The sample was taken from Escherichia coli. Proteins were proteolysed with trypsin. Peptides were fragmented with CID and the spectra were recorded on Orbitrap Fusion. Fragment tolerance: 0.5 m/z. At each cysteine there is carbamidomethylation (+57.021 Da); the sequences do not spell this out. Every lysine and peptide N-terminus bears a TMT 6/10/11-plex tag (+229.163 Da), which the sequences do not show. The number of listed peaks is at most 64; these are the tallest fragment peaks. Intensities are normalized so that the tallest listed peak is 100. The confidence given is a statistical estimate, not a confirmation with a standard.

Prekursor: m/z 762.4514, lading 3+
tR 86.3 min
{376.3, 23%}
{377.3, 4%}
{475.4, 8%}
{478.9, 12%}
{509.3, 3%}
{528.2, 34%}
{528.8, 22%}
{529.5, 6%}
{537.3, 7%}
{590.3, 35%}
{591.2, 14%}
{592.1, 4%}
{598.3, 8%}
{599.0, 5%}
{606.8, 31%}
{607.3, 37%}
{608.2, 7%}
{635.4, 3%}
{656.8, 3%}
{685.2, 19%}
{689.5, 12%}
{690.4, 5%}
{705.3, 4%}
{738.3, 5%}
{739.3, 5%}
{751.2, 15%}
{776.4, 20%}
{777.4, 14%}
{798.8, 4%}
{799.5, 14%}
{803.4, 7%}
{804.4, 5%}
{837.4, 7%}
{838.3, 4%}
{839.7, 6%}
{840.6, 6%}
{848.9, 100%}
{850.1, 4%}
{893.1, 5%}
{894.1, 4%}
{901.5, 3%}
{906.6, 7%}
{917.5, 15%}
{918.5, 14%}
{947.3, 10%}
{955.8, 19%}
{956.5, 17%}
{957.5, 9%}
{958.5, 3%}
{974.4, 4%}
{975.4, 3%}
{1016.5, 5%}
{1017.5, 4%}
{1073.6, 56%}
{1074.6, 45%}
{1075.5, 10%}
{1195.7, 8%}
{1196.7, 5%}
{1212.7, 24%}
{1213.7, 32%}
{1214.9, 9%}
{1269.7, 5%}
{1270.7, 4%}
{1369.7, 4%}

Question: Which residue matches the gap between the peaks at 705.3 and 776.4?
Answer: Between the peaks lies a gap of 71.1, matching alanine (A), for which the residue mass is 71.0.

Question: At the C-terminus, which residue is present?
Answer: K (lysine).

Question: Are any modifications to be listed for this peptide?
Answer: No, nothing to report.

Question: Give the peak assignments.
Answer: 376.3 = y1 +K | 475.4 = y2 +V | 590.3 = y3 +D | 689.5 = y4 +V | 803.4 = y5 +N | 917.5 = y6 +N | 1016.5 = y7 +V | 1212.7 = y9 +PV | 607.3 = y9++ | 705.3 = b4 | 776.4 = b5 +A | 974.4 = b7 +PT | 1073.6 = b8 +V | 537.3 = b8++ | 1269.7 = b10 +PV | 635.4 = b10++ | 685.2 = b11++ +V | 848.9 = b14++ +NNV | 955.8 = b16++ +DV | 1195.7 = y9-NH3 | 956.5 = b7-H2O | 528.2 = b8-H2O++ | 377.3 = y1 iso1 | 690.4 = y4 iso1 | 1017.5 = y7 iso1 | 1074.6 = b8 iso1 | 1196.7 = y9-NH3 iso1 | 1270.7 = b10 iso1

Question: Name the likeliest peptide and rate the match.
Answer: ITFNAPTVPVVNNVDVK
Chance of being right: 99%

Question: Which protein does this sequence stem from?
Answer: Malonyl CoA-acyl carrier protein transacylase (fabD, Q8X8I7), residues 219 to 235.

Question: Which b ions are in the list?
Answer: b4, b5, b7, b8, b10, b11, b14 and b16.